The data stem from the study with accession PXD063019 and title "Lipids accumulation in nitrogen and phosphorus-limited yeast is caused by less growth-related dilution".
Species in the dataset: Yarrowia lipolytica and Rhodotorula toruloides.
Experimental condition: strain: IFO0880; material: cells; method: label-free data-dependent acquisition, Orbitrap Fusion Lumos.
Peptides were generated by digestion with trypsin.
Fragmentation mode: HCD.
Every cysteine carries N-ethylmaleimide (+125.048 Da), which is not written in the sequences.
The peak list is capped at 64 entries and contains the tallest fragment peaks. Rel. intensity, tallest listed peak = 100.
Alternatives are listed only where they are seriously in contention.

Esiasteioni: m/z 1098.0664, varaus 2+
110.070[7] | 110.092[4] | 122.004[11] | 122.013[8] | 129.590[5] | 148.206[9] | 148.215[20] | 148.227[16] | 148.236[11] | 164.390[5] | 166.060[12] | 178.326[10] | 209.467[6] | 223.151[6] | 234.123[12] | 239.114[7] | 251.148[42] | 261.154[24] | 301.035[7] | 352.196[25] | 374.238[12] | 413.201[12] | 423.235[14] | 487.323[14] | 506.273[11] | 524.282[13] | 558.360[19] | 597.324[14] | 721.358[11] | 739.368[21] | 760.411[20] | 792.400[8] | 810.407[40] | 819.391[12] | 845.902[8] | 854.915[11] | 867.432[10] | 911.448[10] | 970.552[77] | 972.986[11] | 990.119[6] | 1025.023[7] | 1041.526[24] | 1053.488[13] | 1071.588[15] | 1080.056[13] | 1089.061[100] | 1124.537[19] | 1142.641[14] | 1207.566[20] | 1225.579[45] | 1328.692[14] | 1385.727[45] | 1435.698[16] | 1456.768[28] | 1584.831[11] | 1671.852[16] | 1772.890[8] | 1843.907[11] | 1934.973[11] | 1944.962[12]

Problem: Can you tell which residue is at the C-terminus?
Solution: Lysine (K)

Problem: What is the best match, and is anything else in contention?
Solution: IHTATSQAGGEATPISDALLNK [0.99]

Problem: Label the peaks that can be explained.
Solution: y2 = 261.154 | y3 = 374.238 | y4 = 487.323 | y5 = 558.360 | y7 = 760.411 | y9 = 970.552 | y10 = 1071.588 | y11 = 1142.641 | y13 = 1328.692 | y14 = 1385.727 | y15 = 1456.768 | y16 = 1584.831 | y17 = 1671.852 | y18 = 1772.890 | y19 = 1843.907 | y20 = 1944.962 | y20++ = 972.986 | y21++ = 1041.526 | b2 = 251.148 | b3 = 352.196 | b4 = 423.235 | b5 = 524.282 | b7 = 739.368 | b8 = 810.407 | b9 = 867.432 | b11 = 1053.488 | b12 = 1124.537 | b13 = 1225.579 | b15 = 1435.698 | b17++ = 819.391 | b18++ = 854.915 | b19++ = 911.448 | b20 = 1934.973 | b21++ = 1025.023 | b5-H2O = 506.273 | b7-H2O = 721.358 | b8-H2O = 792.400 | b13-H2O = 1207.566 | b18-H2O++ = 845.902 | a2 = 223.151 | precursor-H2O++ = 1089.061 | internal HT = 239.114 | internal PISD = 413.201 | internal PISDAL = 597.324 | Imm-H = 110.070